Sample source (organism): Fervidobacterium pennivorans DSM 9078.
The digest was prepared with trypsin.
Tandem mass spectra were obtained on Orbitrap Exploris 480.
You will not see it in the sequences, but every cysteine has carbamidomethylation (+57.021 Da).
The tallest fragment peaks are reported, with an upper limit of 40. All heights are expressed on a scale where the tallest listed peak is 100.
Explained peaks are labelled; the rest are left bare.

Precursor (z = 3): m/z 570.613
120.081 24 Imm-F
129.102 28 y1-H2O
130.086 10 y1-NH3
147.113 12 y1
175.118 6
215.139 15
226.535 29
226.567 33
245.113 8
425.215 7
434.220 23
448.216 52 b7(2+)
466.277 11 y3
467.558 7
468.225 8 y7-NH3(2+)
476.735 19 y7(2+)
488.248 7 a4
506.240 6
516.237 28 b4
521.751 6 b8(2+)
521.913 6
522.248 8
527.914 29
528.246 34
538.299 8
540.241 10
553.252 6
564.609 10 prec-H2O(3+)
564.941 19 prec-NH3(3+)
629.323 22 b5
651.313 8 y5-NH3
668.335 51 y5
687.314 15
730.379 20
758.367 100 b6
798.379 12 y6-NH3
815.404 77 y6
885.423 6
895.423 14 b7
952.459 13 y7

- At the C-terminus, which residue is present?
  Lysine, symbol K.

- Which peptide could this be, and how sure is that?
  TREEIEHFSDRYK
Match probability: 99%
Other contenders: nothing close

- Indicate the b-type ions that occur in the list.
  b4, b5, b6, b7 and b8.